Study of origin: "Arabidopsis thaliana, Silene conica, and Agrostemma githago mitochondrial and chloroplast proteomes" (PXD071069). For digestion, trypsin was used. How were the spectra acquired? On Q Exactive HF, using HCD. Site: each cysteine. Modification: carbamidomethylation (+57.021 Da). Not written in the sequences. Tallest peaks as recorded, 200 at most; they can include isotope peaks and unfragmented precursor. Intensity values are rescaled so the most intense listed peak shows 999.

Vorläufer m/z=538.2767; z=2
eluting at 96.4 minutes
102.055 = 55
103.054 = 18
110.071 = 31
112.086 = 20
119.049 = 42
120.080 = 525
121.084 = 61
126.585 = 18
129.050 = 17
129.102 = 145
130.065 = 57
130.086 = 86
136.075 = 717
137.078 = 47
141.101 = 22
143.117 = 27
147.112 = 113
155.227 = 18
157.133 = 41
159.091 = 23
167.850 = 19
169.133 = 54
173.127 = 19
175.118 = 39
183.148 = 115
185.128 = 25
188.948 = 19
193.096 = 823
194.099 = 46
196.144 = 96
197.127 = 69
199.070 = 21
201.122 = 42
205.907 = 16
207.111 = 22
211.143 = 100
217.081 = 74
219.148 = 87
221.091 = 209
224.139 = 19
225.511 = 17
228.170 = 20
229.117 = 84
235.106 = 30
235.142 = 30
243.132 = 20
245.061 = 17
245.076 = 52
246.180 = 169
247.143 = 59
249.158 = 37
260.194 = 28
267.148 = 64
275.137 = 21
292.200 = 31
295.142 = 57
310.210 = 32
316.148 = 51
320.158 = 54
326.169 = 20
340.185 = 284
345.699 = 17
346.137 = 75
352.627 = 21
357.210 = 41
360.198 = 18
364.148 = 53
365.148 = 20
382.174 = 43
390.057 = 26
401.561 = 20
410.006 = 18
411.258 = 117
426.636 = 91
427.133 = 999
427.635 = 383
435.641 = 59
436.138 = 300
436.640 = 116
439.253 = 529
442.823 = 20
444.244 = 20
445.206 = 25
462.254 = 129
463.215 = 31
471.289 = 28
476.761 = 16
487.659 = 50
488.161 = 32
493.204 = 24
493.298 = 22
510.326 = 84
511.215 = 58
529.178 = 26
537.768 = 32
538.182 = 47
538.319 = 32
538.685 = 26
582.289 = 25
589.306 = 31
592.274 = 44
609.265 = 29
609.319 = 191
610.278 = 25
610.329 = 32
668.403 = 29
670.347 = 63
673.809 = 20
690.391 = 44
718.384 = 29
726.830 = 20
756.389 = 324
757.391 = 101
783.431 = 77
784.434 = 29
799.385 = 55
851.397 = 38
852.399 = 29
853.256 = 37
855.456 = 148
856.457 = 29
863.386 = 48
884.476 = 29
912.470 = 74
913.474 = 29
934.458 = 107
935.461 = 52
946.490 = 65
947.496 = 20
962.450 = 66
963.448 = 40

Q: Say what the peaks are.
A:
y1	147.112
y2	246.180
y4	462.254
y5	609.319
y6	756.389
y7	855.456
b2	221.091
b3	320.158
y1-H2O	129.102
y1-NH3	130.086
y2-H2O	228.170
y3-H2O	357.210
y4-H2O	444.244
a2	193.096
internal SEV	316.148
internal FSE-H2O	346.137
internal FSE	364.148
internal FFS	382.174
internal FSEV	463.215
internal FFSE	511.215
imm. E	102.055
imm. F	120.080
imm. Y	136.075
imm. F isotope	121.084
imm. Y isotope	137.078
a2 isotope	194.099
internal FSE isotope	365.148
y6 isotope	757.391
y7 isotope	856.457

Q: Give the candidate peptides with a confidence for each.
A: GYVFFSEVK
How sure: 99%
Competing matches: none close

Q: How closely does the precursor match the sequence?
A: Taking 538.2766 as the calculated m/z, the error equals +0.2 ppm.

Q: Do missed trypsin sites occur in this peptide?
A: No.

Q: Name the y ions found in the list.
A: y1, y2, y4, y5, y6 and y7.